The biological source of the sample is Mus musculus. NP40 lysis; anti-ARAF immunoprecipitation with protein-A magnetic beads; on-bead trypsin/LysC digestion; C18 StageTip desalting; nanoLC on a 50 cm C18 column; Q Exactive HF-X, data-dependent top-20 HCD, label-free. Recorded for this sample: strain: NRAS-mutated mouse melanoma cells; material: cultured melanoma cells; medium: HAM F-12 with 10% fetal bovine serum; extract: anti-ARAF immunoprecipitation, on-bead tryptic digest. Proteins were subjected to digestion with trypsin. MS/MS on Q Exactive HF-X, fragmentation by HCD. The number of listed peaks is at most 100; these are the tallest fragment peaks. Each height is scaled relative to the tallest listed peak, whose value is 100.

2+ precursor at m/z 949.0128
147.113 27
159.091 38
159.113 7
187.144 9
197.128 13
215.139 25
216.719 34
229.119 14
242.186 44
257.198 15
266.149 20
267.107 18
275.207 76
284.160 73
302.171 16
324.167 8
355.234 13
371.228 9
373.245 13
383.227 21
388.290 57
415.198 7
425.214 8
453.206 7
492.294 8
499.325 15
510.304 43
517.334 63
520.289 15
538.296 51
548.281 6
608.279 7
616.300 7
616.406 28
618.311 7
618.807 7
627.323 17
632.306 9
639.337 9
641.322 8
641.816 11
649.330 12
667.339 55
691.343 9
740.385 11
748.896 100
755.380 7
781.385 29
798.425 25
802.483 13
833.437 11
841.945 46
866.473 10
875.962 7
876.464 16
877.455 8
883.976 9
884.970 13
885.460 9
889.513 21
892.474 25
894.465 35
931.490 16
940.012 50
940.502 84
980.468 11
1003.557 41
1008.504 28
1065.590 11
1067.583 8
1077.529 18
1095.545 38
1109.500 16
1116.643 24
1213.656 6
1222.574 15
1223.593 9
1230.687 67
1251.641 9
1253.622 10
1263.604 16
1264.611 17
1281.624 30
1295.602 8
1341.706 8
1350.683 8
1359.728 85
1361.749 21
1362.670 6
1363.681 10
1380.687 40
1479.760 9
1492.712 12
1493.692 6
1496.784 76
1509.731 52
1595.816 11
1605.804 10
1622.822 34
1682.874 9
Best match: LTSVHENLNSWVELKK
Match probability: 0.99
Modifications: none
Explained intensity: 84%
Bonds covered: 15 of 15
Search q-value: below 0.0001
Protein: E3 ubiquitin-protein ligase MYCBP2 (Mycbp2, Q7TPH6)
Location: 2080-2095
Species: Mus musculus
Observed mass: 1896.011 Da
Interpreted peaks: 147.113 (y1), 275.207 (y2), 388.290 (y3), 517.334 (y4), 616.406 (y5), 802.483 (y6), 889.513 (y7), 1003.557 (y8), 1116.643 (y9), 1230.687 (y10), 1359.728 (y11), 1496.784 (y12), 748.896 (y12++), 798.425 (y13++), 1682.874 (y14), 841.945 (y14++), 892.474 (y15++), 215.139 (b2), 302.171 (b3), 538.296 (b5), 667.339 (b6), 781.385 (b7), 894.465 (b8), 1008.504 (b9), 1095.545 (b10), 548.281 (b10++), 1281.624 (b11), 641.322 (b11++), 1380.687 (b12), 1509.731 (b13), 755.380 (b13++), 1622.822 (b14), 875.962 (b15++), 257.198 (y2-H2O), 499.325 (y4-H2O), 1213.656 (y10-NH3), 1341.706 (y11-H2O), 1479.760 (y12-NH3), 740.385 (y12-NH3++), 833.437 (y14-NH3++), 197.128 (b2-H2O), 284.160 (b3-H2O), 383.227 (b4-H2O), 520.289 (b5-H2O), 649.330 (b6-H2O), 876.464 (b8-H2O), 1077.529 (b10-H2O), 1263.604 (b11-H2O), 1264.611 (b11-NH3), 632.306 (b11-H2O++), 1362.670 (b12-H2O), 1363.681 (b12-NH3), 1492.712 (b13-NH3), 1605.804 (b14-NH3), 187.144 (a2), 510.304 (a5), 866.473 (a8), 1253.622 (a11), 940.012 (p-H2O++), 940.502 (p-NH3++), 229.119 (internal VE), 242.186 (internal LK), 267.107 (internal HE), 324.167 (internal SVH), 371.228 (internal ELK), 415.198 (internal WVE), 425.214 (internal TSVH), 453.206 (internal SVHE), 159.091 (Imm-W)